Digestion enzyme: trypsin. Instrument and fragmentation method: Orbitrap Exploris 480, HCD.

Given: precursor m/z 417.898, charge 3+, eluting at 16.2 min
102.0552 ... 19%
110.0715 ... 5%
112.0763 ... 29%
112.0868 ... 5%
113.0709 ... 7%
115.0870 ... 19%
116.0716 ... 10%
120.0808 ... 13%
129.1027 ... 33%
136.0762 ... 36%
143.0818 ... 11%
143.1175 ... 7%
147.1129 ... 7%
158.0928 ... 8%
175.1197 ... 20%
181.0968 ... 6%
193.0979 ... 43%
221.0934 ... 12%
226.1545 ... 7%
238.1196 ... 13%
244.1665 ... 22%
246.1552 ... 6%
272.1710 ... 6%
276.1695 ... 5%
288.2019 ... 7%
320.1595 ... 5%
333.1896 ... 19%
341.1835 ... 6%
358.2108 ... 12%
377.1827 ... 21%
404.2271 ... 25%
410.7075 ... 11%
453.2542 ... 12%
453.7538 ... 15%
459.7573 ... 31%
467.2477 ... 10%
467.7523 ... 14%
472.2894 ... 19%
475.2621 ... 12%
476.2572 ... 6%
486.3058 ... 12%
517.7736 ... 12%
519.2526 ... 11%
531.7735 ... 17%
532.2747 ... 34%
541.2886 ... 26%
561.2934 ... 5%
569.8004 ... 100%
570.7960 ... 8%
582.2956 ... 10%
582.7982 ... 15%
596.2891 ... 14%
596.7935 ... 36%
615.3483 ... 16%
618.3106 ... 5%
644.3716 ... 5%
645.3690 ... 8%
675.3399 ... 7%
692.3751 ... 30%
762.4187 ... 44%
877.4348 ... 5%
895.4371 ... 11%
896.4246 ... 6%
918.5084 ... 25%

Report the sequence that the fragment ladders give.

In neutral form, the 3+ precursor at m/z 417.898 has a mass of 1250.672 Da.

y fragments, read from the C-terminus, starting with one water and one proton (19.018):
y1 147.1129: +128.0951 = K
y2 244.1665: +97.0536 = P
y3 358.2108: +114.0443 = N
y4 486.3058: +128.0950 = K
y5 615.3483: +129.0425 = E
y6 762.4187: +147.0704 = F
y? 918.5084: +156.0897 = a gap that may be R, or G + V (this step gives no order)
Delta (MH+ - last y): 333.17 = unidentified residues

That gives [333.17][156.0897]FEKNPK; these steps do not settle the rest.

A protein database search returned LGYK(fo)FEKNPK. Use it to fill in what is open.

333.17 = LGY (calculated 333.169)
156.0897 = K(fo) (calculated 156.090)
The whole peptide comes to 1250.666 Da, against 1250.672 measured.

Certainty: 0.90
What each peak is:
| m/z | ion |
|---|---|
| 147.1129 | y1 +K |
| 244.1665 | y2 +P |
| 358.2108 | y3 +N |
| 486.3058 | y4 +K |
| 615.3483 | y5 +E |
| 762.4187 | y6 +F |
| 918.5084 | y7 +K(fo) |
| 459.7573 | y7^2 |
| 541.2886 | y8^2 +Y |
| 569.8004 | y9^2 +G |
| 129.1027 | y1-18 |
| 226.1545 | y2-18 |
| 341.1835 | y3-17 |
| 143.1175 | a2 |
| 377.1827 | internal-GYK(fo) |
| 102.0552 | Imm-E |
| 120.0808 | Imm-F |
| 136.0762 | Imm-Y |